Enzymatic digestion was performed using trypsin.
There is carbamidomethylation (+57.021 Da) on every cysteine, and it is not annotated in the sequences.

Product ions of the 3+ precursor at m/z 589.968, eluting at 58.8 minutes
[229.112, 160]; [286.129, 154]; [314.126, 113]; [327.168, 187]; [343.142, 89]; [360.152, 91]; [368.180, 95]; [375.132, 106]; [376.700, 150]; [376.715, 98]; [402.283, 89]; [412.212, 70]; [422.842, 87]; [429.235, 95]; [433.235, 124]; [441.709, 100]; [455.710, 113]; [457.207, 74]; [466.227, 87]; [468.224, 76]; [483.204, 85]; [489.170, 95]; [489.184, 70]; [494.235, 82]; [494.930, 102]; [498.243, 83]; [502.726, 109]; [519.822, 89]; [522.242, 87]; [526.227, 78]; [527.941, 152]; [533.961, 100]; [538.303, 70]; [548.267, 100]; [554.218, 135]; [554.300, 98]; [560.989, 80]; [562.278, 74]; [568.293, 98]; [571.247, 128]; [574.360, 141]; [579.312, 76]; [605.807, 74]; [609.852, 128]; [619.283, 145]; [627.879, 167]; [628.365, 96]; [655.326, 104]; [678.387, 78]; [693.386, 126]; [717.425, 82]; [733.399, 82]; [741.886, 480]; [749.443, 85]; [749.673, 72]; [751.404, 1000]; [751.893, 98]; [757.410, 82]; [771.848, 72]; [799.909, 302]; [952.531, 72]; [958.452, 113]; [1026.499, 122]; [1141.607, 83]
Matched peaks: 751.40 -> y6; 1141.61 -> y9; 741.89 -> y12^2; 494.93 -> y12^3; 733.40 -> y6-H2O
Assignment: GLDPMLNYIPEHIQK (60%)
Precursor neutral mass: 1766.882 Da